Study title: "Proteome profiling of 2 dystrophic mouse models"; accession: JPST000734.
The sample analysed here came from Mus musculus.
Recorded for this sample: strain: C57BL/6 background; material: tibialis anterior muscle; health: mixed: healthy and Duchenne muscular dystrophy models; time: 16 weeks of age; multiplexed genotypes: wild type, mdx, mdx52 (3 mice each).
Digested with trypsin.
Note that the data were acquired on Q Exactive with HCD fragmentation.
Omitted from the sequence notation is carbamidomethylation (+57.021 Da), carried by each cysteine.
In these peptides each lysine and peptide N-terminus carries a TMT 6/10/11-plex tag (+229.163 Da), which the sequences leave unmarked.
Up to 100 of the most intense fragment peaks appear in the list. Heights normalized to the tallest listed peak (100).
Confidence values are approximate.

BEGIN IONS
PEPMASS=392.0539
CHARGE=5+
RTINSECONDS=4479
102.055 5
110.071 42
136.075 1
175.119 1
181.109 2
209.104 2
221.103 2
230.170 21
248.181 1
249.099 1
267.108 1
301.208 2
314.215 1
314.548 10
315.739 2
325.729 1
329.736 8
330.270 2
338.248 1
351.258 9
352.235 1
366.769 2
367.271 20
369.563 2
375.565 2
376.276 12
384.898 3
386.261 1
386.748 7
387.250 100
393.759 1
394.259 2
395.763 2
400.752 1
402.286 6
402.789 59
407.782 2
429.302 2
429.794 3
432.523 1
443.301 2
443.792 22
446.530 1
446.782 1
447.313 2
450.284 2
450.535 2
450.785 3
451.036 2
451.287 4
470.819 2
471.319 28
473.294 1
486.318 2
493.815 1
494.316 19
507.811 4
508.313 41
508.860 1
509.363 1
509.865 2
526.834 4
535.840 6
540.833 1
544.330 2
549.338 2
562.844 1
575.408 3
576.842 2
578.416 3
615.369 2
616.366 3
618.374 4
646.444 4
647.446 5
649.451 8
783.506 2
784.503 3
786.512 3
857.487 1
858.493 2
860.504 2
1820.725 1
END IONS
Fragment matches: 376.276 (y1), 367.271 (y2++), 402.789 (y3++), 471.319 (y4++), 314.548 (y4+++), 535.840 (y5++), 301.208 (b1), 329.736 (b2++), 387.250 (b3++), 443.792 (b4++), 508.313 (b5++), 576.842 (b6++), 384.898 (b6+++), 526.834 (y5-H2O++), 181.109 (internal-HA-CO), 209.104 (internal-HA), 249.099 (internal-EH-H2O), 267.108 (internal-EH), 429.302 (internal-AK), 473.294 (internal-KD), 102.055 (imm. E), 110.071 (imm. H), 230.170 (tag ion)
Suggested sequence: AKDIEHAKK
Chance of being right: 99%
Formula: C77[13C]16H158N18[15N]4O22 | Error: -0.4 ppm | Intensity explained: 72% | Bonds covered: 8 of 8 | Order not shown by the fragments: none